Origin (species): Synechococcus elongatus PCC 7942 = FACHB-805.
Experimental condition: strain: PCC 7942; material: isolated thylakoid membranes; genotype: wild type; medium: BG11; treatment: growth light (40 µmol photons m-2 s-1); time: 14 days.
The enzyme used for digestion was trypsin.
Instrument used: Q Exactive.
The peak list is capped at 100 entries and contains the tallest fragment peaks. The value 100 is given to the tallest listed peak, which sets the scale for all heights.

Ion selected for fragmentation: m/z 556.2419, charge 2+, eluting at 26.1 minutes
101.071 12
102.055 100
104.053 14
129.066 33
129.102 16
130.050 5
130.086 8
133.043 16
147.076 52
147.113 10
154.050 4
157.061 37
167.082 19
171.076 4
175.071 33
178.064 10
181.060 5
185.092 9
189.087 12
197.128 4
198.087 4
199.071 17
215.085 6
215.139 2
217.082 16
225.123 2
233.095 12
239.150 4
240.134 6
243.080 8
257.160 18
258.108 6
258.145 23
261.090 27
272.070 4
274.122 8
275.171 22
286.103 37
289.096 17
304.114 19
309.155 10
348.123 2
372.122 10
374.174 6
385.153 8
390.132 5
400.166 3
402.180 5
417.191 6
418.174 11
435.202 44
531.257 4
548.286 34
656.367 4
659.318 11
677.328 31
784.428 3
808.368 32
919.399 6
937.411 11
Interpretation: SSEMELC[Carbamidomethyl]QK
Certainty: confident
Calculated mass: 1110.4685 Da; Bond coverage: 7 of 8; Protein match: Phosphate-binding protein (Synpcc7942_2444, Q31KE5); Neutral mass: 1110.469 Da; Stretches of unproven order: none
Peaks accounted for: Imm-E 102.055, a2 147.076, y3 435.202, b2-H2O 157.061, b3-H2O 286.103, y4 548.286, b2 175.071, y6 808.368, y5 677.328, internal-EM 261.090, y2-NH3 258.145, y2 275.171, b3 304.114, y2-H2O 257.160, internal-C[Carbamidomethyl]Q 289.096, internal-SE-H2O 199.071, Imm-C(cam) 133.043, y1-H2O 129.102, internal-SE 217.082, Imm-M 104.053, internal-SE-CO 189.087, internal-EM-CO 233.095, Imm-Q 101.071, y5-H2O 659.318, y3-NH3 418.174, y7 937.411, internal-EME-H2O 372.122, y1 147.113, y1-NH3 130.086, internal-LC[Carbamidomethyl] 274.122, internal-EM-H2O 243.080, y7-H2O 919.399, y3-H2O 417.191, internal-MEL 374.174, internal-EME 390.132, internal-LC[Carbamidomethyl]Q 402.180, y4-NH3 531.257, internal-SEM 348.123